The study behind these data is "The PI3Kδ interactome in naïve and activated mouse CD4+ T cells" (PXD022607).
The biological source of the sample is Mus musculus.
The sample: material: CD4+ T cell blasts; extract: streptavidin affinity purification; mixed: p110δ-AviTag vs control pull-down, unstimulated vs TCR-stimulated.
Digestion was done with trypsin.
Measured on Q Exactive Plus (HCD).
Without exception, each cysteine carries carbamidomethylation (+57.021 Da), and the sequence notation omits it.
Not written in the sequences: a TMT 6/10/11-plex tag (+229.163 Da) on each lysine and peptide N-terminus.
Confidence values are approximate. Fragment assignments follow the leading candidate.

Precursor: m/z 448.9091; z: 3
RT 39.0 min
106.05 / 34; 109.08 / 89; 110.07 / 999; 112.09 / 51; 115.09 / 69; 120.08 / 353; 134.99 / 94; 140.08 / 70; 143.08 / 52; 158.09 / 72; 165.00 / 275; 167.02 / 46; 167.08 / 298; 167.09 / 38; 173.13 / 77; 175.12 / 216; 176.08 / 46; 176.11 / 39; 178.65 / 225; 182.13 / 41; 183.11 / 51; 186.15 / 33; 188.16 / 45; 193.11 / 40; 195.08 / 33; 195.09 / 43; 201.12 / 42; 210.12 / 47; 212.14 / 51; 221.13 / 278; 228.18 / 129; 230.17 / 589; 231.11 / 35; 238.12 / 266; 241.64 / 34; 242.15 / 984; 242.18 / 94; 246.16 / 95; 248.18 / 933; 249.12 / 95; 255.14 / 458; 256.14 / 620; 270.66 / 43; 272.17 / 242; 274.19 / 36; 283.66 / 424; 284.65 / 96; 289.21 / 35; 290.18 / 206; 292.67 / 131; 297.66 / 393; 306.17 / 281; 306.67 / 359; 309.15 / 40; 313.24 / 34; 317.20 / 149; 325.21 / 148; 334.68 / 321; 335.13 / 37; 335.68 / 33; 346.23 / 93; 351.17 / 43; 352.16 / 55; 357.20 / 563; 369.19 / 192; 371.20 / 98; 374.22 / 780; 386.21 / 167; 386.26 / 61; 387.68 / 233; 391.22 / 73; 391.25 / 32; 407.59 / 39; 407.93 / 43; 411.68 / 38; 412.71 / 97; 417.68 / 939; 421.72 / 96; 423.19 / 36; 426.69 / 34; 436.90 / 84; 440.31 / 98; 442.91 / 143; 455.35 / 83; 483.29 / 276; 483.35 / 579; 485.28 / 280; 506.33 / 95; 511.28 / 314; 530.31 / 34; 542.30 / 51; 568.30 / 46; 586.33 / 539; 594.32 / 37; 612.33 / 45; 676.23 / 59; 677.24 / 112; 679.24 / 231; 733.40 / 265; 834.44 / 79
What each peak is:
110.07 → immonium H
112.09 → immonium R-NH3
120.08 → immonium F
158.09 → y1-NH3
175.12 → y1
230.17 → intact tag
255.14 → y2-NH3
256.14 → b3++
272.17 → y2
289.21 → a1
297.66 → b4-H2O++
306.67 → b4++
317.20 → b1
346.23 → a2
369.19 → y3-NH3
371.20 → b5-H2O++
374.22 → b2
386.21 → y3
421.72 → b6-H2O++
442.91 → precursor-H2O+++
483.29 → a3
485.28 → y4
511.28 → b3
586.33 → y5
594.32 → b4-H2O
612.33 → b4
733.40 → y6
834.44 → y7
ID: SGHTFTVNPR
Estimated confidence: firm
PTMs: only the fixed ones
Share of listed intensity explained: 43%
Bond coverage: 9 of 9
Protein match: Phostensin (Ppp1r18, Q8BQ30)
Location: 448-457
Neutral mass: 1343.705 Da
Order taken from the database: none